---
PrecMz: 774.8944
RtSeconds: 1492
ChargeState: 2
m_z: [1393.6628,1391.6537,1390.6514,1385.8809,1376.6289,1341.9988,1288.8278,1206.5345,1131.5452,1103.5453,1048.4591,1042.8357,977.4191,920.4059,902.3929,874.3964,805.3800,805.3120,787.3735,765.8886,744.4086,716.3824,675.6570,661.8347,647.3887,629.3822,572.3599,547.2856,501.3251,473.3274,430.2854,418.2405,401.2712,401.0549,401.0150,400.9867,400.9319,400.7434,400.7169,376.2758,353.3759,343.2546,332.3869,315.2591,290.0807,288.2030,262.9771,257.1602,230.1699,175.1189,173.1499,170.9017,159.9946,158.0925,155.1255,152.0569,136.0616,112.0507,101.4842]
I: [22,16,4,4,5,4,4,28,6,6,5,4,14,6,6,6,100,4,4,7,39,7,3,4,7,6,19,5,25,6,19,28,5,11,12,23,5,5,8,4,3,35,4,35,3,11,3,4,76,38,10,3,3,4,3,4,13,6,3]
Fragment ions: y1 at 175.1189, y4 at 418.2405, y5 at 547.2856, y8 at 805.3800, y9 at 920.4059, y10 at 977.4191, y11 at 1048.4591, y13 at 1206.5345, b1 at 343.2546, b2 at 430.2854, b3 at 501.3251, b4 at 572.3599, b5 at 629.3822, b6 at 744.4086, b10 at 1131.5452, y1-NH3 at 158.0925, y2-NH3 at 257.1602, y8-H2O at 787.3735, y9-H2O at 902.3929, a1 at 315.2591, a3 at 473.3274, a10 at 1103.5453, precursor-H2O++ at 765.8886, cleaved tag at 230.1699
Best match: [TMT6plex]-ISAAGN[Deamidated]SGNESGVR - near certain, 99%
PTMs: a TMT 6/10/11-plex tag on the N-terminus and deamidation on N6
Chemical formula: C59[13C]4H106N19[15N]O25
Precursor mass error: -0.0 ppm
Intensity explained: 69%
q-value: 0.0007
Source protein: Interferon-induced helicase C domain-containing protein 1 (Ifih1, A6HLW0)
Residues: 152-165

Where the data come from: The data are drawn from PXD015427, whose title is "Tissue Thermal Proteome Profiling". Organism(s): Rattus norvegicus. Enzyme used for proteolysis: trypsin. Tandem mass spectra were obtained on Q Exactive by means of HCD fragmentation.